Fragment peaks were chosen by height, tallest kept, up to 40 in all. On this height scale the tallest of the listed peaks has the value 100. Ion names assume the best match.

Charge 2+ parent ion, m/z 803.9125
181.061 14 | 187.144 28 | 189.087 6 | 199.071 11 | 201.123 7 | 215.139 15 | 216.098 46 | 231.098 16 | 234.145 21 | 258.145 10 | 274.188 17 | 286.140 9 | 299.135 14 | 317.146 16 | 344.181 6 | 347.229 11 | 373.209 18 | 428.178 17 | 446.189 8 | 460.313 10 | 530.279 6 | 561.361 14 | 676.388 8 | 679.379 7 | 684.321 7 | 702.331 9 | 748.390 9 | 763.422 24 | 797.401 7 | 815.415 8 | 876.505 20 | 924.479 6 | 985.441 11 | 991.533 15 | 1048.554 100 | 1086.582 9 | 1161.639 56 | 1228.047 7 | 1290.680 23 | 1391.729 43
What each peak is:
mz,ion
187.144,int TL-CO
199.071,b2-NH3
201.123,int LS
215.139,int TL
216.098,b2
231.098,int TE
234.145,y2
286.140,int LGD
299.135,b3-H2O
317.146,b3
344.181,int TEL
347.229,y3
373.209,y7-H2O++
428.178,b4-H2O
446.189,b4
460.313,y4
561.361,y5
676.388,y6
763.422,y7
876.505,y8
991.533,y9
1048.554,y10
1161.639,y11
1290.680,y12
1391.729,y13
Likeliest peptide: SQTELGDLSDTLLSK 0.99
Modifications: none
Chemical formula: C67H115N17O28
Theoretical neutral mass: 1605.8097 Da
Mass error: +0.4 ppm
Source protein: Bud site selection protein 6 (BUD6, P41697)
Residues: 562-576
Organism: Saccharomyces cerevisiae
Neutral mass: 1605.810 Da

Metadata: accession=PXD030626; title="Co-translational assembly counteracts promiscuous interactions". Source species: Saccharomyces cerevisiae. Recorded for this sample: material: affinity pull-down eluate. Digestion: trypsin. Acquired on Orbitrap Fusion Lumos. Fragments with a clear isotope pattern were recalculated as singly charged ions.